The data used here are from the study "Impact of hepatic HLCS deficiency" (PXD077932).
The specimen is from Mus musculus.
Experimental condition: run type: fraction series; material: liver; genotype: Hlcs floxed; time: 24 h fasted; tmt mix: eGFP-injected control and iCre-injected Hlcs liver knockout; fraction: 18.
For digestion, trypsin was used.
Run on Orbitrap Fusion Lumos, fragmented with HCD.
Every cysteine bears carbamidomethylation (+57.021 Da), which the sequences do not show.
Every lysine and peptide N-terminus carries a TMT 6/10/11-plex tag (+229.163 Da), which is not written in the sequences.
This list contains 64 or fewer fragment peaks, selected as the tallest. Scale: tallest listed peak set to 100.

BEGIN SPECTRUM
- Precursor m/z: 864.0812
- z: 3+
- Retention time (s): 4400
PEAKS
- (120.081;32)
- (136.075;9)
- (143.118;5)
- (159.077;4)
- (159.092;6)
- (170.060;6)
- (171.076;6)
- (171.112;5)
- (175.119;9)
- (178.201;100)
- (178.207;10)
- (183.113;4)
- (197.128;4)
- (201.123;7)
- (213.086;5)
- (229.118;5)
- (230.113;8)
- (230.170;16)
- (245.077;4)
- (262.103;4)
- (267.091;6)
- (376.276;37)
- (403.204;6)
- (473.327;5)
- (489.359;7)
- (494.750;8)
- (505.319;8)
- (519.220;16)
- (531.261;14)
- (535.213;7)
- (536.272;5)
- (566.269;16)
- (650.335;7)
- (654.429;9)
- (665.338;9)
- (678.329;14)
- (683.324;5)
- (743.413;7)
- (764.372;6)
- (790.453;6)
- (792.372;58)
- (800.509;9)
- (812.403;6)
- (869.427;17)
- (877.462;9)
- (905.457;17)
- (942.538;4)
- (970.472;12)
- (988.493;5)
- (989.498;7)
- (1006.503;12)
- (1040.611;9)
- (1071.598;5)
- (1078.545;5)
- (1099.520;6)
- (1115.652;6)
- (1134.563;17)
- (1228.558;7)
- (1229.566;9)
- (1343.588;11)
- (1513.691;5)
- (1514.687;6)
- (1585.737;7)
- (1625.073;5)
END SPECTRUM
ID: DEGFNITAGIDEETGFVYGGNR, probability 0.99
PTMs: only the fixed ones
Molecular formula: C110[13C]4H169N28[15N]O40
Calculated mass: 2589.2186 Da
Precursor error: +1.2 ppm
Backbone bonds with an ion: 17 of 21
Measured neutral mass: 2589.222 Da
Stretches of unproven order: D1-G3, G19-N21
Identified fragments:
120.081,imm(F)
136.075,imm(Y)
143.118,internal-GI-CO
159.077,internal-TG
171.112,internal-GI
175.119,y1
201.123,internal-ID-CO
229.118,internal-ID
230.113,internal-TAG
230.170,tag ion
245.077,internal-DE
403.204,y4
531.261,b3
566.269,y5
650.335,a4
665.338,y6
678.329,b4
792.372,b5
812.403,y7
869.427,y8
877.462,a6
905.457,b6
970.472,y9
988.493,b7-H2O
989.498,b7-H2O isotope
1006.503,b7
1099.520,y10
1134.563,b9
1228.558,y11
1229.566,y11 isotope
1343.588,y12
1513.691,y14
1514.687,y14 isotope